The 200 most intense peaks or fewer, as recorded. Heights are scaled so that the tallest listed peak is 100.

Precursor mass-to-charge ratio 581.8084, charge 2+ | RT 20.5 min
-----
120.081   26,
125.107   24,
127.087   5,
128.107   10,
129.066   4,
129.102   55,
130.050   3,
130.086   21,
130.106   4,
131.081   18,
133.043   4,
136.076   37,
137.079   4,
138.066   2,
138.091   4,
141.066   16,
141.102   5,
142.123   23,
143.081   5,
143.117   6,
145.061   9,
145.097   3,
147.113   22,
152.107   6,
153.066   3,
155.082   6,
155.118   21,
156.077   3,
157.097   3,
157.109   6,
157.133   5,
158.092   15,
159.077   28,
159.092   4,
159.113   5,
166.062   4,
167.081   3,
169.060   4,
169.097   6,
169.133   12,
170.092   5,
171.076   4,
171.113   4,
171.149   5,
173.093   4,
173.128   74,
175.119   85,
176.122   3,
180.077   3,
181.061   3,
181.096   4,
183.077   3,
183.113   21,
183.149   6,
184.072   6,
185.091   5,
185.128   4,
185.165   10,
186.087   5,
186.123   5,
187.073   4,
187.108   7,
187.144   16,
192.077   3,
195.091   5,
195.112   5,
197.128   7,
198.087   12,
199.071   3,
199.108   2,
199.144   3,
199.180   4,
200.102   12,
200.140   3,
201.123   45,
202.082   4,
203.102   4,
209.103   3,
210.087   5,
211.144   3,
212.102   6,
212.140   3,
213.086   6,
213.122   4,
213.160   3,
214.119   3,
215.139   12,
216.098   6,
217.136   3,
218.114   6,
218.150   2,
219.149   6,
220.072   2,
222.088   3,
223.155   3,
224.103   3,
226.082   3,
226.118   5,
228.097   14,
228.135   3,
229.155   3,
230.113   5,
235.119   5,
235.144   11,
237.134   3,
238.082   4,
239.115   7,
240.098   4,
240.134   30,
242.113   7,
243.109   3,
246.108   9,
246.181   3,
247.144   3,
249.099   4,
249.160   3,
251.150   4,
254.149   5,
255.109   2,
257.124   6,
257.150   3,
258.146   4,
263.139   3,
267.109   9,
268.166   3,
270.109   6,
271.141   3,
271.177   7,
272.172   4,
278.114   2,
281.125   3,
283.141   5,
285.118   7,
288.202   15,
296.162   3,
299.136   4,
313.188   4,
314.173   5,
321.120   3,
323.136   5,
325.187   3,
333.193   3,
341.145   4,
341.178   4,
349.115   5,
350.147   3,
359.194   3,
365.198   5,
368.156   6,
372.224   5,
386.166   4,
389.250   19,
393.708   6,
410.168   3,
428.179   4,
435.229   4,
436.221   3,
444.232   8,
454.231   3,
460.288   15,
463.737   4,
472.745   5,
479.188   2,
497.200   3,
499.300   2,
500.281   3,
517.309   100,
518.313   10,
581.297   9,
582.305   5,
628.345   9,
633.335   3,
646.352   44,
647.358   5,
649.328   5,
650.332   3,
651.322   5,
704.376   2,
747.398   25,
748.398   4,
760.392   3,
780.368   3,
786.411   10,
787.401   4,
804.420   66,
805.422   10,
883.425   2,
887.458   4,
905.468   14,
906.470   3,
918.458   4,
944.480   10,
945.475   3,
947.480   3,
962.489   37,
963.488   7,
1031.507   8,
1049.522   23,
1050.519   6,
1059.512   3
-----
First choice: LSGTGTEGATLR
Probability correct: 99%
PTMs: none
Error: +2.8 ppm
Matched intensity: 55%
Measured neutral mass: 1161.602 Da
Marked peaks:
int. GA	129.066
int. GT-CO	131.081
int. GT-H2O	141.066
int. SG	145.061
int. AT-CO	145.097
int. AT-H2O	155.082
y1-H2O	157.109
y1-NH3	158.092
int. GT	159.077
int. EG-H2O	169.060
int. AT	173.093
a2	173.128
y1	175.119
y1 13C	176.122
b2-H2O	183.113
int. EG	187.073
int. TL-CO	187.144
int. TL-H2O	197.128
int. GTG-H2O	198.087
b2	201.123
int. GAT-H2O	212.102
int. TL	215.139
int. GTG	216.098
int. SGT-H2O	228.097
int. GAT	230.113
b3-H2O	240.134
int. SGT	246.108
b3	258.146
y2-NH3	271.177
y2	288.202
b4-H2O	341.178
b4	359.194
y7-H2O++	365.198
y3-NH3	372.224
y3	389.250
y8-H2O++	393.708
y9-H2O++	444.232
y4	460.288
y10-H2O++	472.745
y5-H2O	499.300
y5-NH3	500.281
y5	517.309
y5 13C	518.313
y6-H2O	628.345
y6	646.352
y6 13C	647.358
y7	747.398
y7 13C	748.398
y8-H2O	786.411
y8-NH3	787.401
y8	804.420
y8 13C	805.422
y9-H2O	887.458
y9	905.468
y9 13C	906.470
y10-H2O	944.480
y10-H2O 13C	945.475
y10	962.489
y10 13C	963.488
y11-H2O	1031.507
y11	1049.522
y11 13C	1050.519

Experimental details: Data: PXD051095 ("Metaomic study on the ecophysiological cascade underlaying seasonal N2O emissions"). Recorded for this sample: organism: wastewater treatment plant microbial community; extract: total protein, tryptic peptides. Cleaved with trypsin. Instrument: Q Exactive Plus, HCD.